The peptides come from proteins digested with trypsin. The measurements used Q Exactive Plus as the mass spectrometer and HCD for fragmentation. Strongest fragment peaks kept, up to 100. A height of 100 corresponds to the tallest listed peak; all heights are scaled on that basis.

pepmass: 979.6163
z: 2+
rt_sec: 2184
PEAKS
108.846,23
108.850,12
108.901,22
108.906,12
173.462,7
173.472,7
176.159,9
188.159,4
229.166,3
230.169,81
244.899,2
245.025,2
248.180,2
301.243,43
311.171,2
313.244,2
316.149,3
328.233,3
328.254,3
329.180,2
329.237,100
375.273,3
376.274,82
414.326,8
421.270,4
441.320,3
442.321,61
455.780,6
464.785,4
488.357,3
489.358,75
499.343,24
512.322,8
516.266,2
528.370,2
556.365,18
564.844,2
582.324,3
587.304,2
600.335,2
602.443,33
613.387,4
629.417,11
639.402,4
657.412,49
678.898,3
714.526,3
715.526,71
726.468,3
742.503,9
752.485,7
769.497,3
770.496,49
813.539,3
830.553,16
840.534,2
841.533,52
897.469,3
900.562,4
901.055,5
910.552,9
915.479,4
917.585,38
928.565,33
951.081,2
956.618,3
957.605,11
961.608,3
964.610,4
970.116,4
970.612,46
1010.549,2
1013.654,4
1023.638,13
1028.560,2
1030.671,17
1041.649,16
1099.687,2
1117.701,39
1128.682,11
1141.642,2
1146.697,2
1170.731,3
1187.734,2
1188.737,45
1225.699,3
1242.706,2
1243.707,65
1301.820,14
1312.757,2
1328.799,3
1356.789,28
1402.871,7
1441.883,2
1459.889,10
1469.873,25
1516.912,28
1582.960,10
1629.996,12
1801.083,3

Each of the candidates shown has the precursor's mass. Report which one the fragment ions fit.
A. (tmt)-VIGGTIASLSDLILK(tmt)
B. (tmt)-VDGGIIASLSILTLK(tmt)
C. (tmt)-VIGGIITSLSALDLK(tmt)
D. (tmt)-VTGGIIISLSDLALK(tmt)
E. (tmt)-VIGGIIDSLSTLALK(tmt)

A fits best.

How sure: high
Interpreted peaks:
| m/z | ion |
|---|---|
| 230.17 | whole tag |
| 301.24 | a1 |
| 316.15 | internal LSD |
| 329.18 | internal IGGT |
| 329.24 | b1 |
| 376.27 | y1 |
| 414.33 | a2 |
| 442.32 | b2 |
| 489.36 | y2 |
| 499.34 | b3 |
| 528.37 | a4 |
| 556.37 | b4 |
| 602.44 | y3 |
| 629.42 | a5 |
| 639.40 | b5-H2O |
| 657.41 | b5 |
| 715.53 | y4 |
| 742.50 | a6 |
| 752.49 | b6-H2O |
| 770.50 | b6 |
| 813.54 | a7 |
| 830.55 | y5 |
| 841.53 | b7 |
| 900.56 | y6-NH3 |
| 910.55 | b8-H2O |
| 917.59 | y6 |
| 928.57 | b8 |
| 970.61 | precursor-H2O²⁺ |
| 1013.65 | a9 |
| 1023.64 | b9-H2O |
| 1030.67 | y7 |
| 1041.65 | b9 |
| 1099.69 | y8-H2O |
| 1117.70 | y8 |
| 1128.68 | b10 |
| 1170.73 | y9-H2O |
| 1188.74 | y9 |
| 1225.70 | b11-H2O |
| 1243.71 | b11 |
| 1301.82 | y10 |
| 1328.80 | a12 |
| 1356.79 | b12 |
| 1402.87 | y11 |
| 1441.88 | y12-H2O |
| 1459.89 | y12 |
| 1469.87 | b13 |
| 1516.91 | y13 |
| 1582.96 | b14 |
| 1630.00 | y14 |